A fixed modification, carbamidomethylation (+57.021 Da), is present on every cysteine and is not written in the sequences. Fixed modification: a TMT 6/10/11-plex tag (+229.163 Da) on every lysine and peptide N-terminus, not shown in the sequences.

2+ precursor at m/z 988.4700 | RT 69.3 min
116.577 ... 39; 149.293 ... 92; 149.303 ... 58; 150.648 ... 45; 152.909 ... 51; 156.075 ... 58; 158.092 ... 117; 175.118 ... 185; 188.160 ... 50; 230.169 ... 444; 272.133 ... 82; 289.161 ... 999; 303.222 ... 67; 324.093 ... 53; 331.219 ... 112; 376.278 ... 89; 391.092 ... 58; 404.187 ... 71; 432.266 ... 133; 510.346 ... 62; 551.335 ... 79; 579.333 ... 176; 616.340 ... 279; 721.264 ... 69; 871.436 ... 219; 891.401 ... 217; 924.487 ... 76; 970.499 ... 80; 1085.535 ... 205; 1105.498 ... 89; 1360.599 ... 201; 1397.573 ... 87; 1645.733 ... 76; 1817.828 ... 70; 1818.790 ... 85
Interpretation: TTFYEVDCDVIDGGR
P(correct): 0.99
Mods: only the fixed ones
Precursor mass error: +3.0 ppm
Share of listed intensity explained: 82%
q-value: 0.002
Observed mass: 1974.925 Da
Peptide ends: one end was not made by the enzyme
Residues the ladder does not order: Y4-E5, C8-D9, V10-I11
Annotation:
- y1-17, 158.092
- y1, 175.118
- tag ion, 230.169
- y3-17, 272.133
- y3, 289.161
- a1, 303.222
- b1, 331.219
- int DCD, 391.092
- y4, 404.187
- b2, 432.266
- a3, 551.335
- b3, 579.333
- y6, 616.340
- b5, 871.436
- y8, 891.401
- b6, 970.499
- b7, 1085.535
- y10, 1105.498
- b9, 1360.599
- y12, 1397.573
- y14, 1645.733

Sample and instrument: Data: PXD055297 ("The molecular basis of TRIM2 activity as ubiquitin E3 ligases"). The study's record names Homo sapiens and Mus musculus. Experimental condition: method: TMT isobaric labelling, high pH reversed-phase fractionation, nanoLC-MS/MS DDA; fraction: fraction 7. Proteins were cut into peptides with trypsin. The technique used to fragment the peptides was HCD.